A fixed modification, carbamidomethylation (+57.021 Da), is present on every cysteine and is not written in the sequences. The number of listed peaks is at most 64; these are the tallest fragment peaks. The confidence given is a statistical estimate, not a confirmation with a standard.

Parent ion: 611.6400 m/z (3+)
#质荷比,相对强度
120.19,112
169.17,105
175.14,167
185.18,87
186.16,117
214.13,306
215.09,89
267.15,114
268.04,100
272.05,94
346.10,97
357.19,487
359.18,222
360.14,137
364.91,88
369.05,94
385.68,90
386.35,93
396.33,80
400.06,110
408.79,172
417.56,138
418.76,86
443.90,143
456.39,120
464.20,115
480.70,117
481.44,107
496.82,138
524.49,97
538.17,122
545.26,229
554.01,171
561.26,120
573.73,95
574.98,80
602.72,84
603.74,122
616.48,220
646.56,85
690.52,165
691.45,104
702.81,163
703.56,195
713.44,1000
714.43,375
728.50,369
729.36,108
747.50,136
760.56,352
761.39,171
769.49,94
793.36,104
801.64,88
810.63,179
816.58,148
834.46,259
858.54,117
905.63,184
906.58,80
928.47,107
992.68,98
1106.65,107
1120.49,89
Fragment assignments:
y1 +R: 175.14
y2 +P: 272.05
y3 +S: 359.18
y4 +W: 545.26
y5 +A: 616.48
y6 +P: 713.44
y8 +SQ: 928.47
b3 +RLS: 357.19
b6 +FGE: 690.52
b7 +G: 747.50
b8 +S: 834.46
b9 +A: 905.63
b10 +S: 992.68
b10(2+): 496.82
b11 +Q: 1120.49
b5 or b11(2+): 561.26
immonium F: 120.19
y6 isotope: 714.43
b9 isotope: 906.58
Best candidate: RLSFGEGSASQPAWSPR
How sure: almost certain
Competing matches: none found
Mods: none
Elemental formula: C80H121N25O25
Error: +0.9 ppm
Bond coverage: 12 of 16
From protein: Tol-Pal system protein TolB (tolB, A0AAX3WHL1)
Location: 338-354
Taxon: Methylorubrum extorquens

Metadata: The sample analysed here came from Methylorubrum extorquens PA1. Sample conditions: strain: PA1; material: bacterial cells. The proteins had been digested by trypsin. MS2 spectra: HCD, acquired on Orbitrap Fusion. Fragment tolerance: 0.5 m/z.